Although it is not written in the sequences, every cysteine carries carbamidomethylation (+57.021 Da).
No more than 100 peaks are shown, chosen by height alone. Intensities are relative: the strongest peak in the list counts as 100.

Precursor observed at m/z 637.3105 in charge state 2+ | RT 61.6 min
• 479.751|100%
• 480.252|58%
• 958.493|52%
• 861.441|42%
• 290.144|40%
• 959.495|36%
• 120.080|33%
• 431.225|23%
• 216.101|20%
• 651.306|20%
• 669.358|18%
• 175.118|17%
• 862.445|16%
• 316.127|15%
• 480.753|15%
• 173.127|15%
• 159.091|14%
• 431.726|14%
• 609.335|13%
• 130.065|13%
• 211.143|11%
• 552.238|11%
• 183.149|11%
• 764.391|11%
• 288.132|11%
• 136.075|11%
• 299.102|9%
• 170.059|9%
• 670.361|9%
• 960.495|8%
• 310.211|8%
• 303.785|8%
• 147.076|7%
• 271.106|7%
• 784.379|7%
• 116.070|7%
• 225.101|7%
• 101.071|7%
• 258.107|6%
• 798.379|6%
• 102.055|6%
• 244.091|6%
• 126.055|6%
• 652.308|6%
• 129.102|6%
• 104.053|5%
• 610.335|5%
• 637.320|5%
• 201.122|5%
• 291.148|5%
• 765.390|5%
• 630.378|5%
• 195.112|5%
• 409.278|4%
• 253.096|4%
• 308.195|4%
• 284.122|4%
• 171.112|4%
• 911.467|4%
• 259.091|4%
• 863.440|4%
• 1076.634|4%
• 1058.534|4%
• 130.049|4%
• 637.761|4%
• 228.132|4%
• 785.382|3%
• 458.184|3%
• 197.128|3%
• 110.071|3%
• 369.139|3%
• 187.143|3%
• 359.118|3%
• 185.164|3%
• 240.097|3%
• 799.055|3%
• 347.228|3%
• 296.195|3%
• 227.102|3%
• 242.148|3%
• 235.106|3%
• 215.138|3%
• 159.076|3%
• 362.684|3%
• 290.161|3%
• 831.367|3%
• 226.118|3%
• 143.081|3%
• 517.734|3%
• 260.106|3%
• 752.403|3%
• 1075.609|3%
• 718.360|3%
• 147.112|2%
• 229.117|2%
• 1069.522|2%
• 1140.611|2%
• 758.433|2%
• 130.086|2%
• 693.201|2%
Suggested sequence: WEPPLVFDDR (0.99)
Modified residues: none | Precursor error: -5.8 ppm | Intensity explained: 66% | Cleavages seen: 7 of 9 | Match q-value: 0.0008 | Protein match: Acid ceramidase (LOC116286612, A0A6P8H9A2) | Protein positions: 318-327 | Observed mass: 1272.606 Da | Peptide ends: one end was not made by the enzyme
Assignments:
ion	m/z
y1	175.118
y2	290.144
y4	552.238
y5	651.306
y6	764.391
y7	861.441
y7++	431.225
y8	958.493
y8++	479.751
b2	316.127
y9-H2O	1069.522
a2	288.132
internal-PL-CO	183.149
internal-PP	195.112
internal-PL	211.143
internal-EP	227.102
internal-PPL	308.195
internal-PLV	310.211
internal-PPLVFD	669.358
immonium E	102.055
immonium F	120.080
immonium W	159.091
y2 iso1	291.148
y7++ iso1	431.726
y8++ iso1	480.252
y8++ iso2	480.753
y5 iso1	652.308
internal-PPLVFD iso1	670.361
y6 iso1	765.390
y7 iso1	862.445
y8 iso1	959.495
y8 iso2	960.495

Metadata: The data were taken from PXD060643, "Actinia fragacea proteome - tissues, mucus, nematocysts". The sample material stems from Actinia fragacea. Sample details: extract: SDT buffer protein extract, trypsin digest. Proteins were proteolysed with trypsin. Instrument: Q Exactive HF; fragmentation: HCD.